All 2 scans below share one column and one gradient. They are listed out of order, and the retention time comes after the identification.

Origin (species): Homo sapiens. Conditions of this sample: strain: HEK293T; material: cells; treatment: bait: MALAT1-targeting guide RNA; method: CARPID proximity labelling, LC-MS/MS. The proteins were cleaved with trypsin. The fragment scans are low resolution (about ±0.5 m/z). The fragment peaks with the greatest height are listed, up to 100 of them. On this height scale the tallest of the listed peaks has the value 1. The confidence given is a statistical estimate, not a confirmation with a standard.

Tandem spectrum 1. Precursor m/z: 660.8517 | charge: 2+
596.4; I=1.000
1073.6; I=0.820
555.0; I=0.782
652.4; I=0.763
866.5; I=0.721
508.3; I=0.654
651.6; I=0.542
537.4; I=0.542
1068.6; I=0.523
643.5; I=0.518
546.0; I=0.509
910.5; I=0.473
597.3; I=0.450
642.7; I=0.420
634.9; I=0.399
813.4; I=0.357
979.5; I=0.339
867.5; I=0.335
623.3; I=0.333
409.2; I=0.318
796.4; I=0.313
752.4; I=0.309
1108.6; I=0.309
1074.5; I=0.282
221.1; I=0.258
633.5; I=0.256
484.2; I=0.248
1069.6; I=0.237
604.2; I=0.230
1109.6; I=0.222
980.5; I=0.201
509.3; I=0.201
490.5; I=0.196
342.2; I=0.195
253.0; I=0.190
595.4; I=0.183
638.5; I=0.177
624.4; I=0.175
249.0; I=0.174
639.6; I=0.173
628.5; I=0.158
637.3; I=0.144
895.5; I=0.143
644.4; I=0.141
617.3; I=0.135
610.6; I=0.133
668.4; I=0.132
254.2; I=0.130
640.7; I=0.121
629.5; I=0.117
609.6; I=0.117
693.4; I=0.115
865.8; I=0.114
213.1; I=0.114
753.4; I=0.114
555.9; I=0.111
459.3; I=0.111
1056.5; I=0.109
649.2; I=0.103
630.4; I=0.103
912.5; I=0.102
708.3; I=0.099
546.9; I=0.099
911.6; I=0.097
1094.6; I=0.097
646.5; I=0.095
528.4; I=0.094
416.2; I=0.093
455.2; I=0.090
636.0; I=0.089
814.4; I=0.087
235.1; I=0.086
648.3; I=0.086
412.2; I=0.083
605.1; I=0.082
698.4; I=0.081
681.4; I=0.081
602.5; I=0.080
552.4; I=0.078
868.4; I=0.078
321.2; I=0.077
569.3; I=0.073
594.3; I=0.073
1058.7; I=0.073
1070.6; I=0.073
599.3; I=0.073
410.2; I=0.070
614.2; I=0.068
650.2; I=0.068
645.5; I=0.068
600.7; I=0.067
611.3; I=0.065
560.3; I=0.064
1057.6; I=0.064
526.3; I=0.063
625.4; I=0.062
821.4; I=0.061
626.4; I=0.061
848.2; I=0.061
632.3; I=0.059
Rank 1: LVELNEDVRPH
How sure: 99%
Marked peaks:
y9^2: 555.0
y7: 866.5
y4: 508.3
prec-H2O^2: 651.6
b9: 1068.6
b7: 813.4
y8: 979.5
y7 13C: 867.5
y5: 623.3
y3: 409.2
b7-NH3: 796.4
y6: 752.4
y9: 1108.6
b9 13C: 1069.6
y9 13C: 1109.6
y8 13C: 980.5
y4 13C: 509.3
y8^2: 490.5
b3: 342.2
y2: 253.0
y5 13C: 624.4
b8-NH3: 895.5
b2: 213.1
y6 13C: 753.4
b8: 912.5
b4: 455.2
b7 13C: 814.4
b6: 698.4
b6-NH3: 681.4
b5-NH3: 552.4
b5: 569.3
y3 13C: 410.2
Eluted at 24.7 min

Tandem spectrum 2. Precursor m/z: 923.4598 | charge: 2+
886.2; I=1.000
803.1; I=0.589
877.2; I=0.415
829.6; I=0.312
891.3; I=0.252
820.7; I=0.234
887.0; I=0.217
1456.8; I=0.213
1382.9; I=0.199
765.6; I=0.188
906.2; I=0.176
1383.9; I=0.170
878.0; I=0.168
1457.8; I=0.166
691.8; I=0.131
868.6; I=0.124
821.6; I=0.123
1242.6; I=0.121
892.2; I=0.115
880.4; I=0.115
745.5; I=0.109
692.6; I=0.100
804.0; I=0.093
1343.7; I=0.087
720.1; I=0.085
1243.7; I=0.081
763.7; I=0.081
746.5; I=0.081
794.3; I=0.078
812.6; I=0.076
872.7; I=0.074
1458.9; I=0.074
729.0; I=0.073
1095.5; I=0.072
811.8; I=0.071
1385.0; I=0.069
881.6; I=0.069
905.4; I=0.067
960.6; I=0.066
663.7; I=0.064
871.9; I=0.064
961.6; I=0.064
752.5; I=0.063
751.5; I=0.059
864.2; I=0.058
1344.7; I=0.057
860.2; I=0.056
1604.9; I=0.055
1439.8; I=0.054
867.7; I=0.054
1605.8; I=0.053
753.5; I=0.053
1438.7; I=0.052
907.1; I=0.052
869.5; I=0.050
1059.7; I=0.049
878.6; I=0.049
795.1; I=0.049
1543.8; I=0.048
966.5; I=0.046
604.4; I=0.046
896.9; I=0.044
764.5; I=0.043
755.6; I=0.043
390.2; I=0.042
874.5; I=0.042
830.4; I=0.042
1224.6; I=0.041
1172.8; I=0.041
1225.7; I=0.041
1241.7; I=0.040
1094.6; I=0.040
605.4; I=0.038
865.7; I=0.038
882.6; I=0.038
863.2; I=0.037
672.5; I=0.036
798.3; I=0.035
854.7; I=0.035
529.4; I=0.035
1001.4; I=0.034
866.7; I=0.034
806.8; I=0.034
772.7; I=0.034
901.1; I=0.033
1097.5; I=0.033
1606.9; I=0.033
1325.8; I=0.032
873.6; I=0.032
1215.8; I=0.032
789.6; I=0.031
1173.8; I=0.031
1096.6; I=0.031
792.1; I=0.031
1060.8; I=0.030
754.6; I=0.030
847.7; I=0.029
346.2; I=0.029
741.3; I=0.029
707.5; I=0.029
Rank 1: LQPHEFQGGTFTISNLG
How sure: 99%
Marked peaks:
b16^2: 886.2
y15^2: 803.1
b16-H2O^2: 877.2
b15^2: 829.6
b13: 1456.8
b13 13C: 1457.8
b11: 1242.6
b7: 880.4
y14-H2O^2: 745.5
b12: 1343.7
b11 13C: 1243.7
b10: 1095.5
b7 13C: 881.6
b6: 752.5
y7: 751.5
b12 13C: 1344.7
y15: 1604.9
b13-NH3: 1439.8
y15 13C: 1605.8
b13-H2O: 1438.7
b14: 1543.8
y6: 604.4
y4: 390.2
y12: 1241.7
y11: 1094.6
b12-H2O: 1325.8
b10 13C: 1096.6
Eluted at 40.1 min